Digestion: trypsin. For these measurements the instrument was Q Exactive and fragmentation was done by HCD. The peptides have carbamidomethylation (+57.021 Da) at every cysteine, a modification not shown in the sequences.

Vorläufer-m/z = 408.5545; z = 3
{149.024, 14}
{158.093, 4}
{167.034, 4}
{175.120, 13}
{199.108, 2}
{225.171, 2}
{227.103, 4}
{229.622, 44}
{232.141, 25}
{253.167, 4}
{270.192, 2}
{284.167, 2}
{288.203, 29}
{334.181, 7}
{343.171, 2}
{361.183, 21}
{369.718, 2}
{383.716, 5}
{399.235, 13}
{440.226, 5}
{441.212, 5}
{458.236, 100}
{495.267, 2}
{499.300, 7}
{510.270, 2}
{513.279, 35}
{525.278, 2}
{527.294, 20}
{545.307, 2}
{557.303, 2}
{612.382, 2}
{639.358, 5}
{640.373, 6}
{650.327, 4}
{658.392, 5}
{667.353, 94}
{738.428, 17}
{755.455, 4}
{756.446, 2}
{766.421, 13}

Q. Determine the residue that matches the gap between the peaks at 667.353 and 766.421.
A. With a residue mass of 99.068, valine (V) matches the gap of 99.068.

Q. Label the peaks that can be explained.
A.
- 175.120: y1 +R
- 232.141: y2 +G
- 361.183: y3 +E
- 458.236: y4 +P
- 229.622: y4(2+)
- 557.303: y5 +V
- 270.192: b2 +IR
- 513.279: b4 +QD
- 667.353: b6 +PG
- 334.181: b6(2+)
- 766.421: b7 +V
- 383.716: b7(2+)
- 525.278: b10(2+) +PEG
- 158.093: y1-NH3
- 343.171: y3-H2O
- 440.226: y4-H2O
- 441.212: y4-NH3
- 253.167: b2-NH3
- 495.267: b4-H2O
- 650.327: b6-NH3
- 639.358: a6
- 738.428: a7
- 199.108: int. PE-CO
- 227.103: int. PE

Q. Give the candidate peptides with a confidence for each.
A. IRQDPGVPEGR, 99%

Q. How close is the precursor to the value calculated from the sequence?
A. The theoretical value, m/z 408.5546, yields a relative error of -0.1 ppm.

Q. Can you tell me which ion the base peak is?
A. You are looking at y4 at m/z 458.236, which corresponds to the last 4 residues (PEGR), charge 1+.

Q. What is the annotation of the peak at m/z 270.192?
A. m/z 270.192 is identified as b2, representing the first 2 residues (IR), charge 1+.